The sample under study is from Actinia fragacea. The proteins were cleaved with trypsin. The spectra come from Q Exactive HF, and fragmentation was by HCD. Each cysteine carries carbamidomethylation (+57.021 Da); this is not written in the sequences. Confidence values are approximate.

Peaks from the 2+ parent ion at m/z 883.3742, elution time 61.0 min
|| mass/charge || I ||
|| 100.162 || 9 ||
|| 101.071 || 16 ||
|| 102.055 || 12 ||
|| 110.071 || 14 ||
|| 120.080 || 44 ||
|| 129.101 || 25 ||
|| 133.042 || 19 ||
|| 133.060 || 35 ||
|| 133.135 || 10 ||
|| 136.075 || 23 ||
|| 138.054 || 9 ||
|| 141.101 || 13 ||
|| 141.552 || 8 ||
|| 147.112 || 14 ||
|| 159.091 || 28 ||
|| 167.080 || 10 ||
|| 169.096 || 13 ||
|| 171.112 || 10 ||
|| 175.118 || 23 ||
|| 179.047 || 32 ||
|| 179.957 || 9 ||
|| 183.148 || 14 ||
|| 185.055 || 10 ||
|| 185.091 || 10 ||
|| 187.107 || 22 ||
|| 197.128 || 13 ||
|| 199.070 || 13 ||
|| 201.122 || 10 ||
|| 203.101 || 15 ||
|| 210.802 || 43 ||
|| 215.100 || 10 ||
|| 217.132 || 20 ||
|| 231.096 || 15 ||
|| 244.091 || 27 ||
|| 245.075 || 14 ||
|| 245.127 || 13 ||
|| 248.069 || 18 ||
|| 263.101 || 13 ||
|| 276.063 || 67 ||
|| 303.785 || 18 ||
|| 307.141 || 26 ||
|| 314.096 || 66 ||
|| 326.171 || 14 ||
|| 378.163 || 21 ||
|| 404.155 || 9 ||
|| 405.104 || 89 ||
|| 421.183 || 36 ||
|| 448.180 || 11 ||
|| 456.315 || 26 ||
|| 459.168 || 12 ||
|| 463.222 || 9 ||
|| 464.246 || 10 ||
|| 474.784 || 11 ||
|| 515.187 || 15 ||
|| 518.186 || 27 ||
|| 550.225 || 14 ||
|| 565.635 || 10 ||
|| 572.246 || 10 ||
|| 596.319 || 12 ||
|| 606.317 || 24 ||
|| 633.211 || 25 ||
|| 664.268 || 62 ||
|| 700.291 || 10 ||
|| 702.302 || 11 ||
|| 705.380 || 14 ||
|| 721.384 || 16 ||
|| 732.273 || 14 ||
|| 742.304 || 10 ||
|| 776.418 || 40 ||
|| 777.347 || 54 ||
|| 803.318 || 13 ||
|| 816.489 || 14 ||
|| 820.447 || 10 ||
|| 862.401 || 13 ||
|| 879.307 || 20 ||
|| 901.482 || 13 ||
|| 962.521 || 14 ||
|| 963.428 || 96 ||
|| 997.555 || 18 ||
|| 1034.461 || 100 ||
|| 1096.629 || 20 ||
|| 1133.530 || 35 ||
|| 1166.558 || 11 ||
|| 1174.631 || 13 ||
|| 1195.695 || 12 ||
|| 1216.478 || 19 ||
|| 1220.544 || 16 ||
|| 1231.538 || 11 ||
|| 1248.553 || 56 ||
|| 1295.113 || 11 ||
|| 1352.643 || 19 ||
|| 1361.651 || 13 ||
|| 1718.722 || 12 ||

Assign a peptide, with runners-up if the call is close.
DCEIDVAWLNENCK
Estimated confidence: very strong
Not ruled out: none found

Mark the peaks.
y1 at 147.112 | y2 at 307.141 | y3 at 421.183 | y4 at 550.225 | y5 at 664.268 | y6 at 777.347 | y7 at 963.428 | y8 at 1034.461 | y9 at 1133.530 | y10 at 1248.553 | y11 at 1361.651 | b2 at 276.063 | b3 at 405.104 | b4 at 518.186 | b5 at 633.211 | b6 at 732.273 | b7 at 803.318 | y1-H2O at 129.101 | y3-NH3 at 404.155 | y10-NH3 at 1231.538 | a2 at 248.069 | internal-VA at 171.112 | internal-DV-CO at 187.107 | internal-DV at 215.100 | internal-NE at 244.091 | Imm-E at 102.055 | Imm-C(cam) at 133.042 | Imm-W at 159.091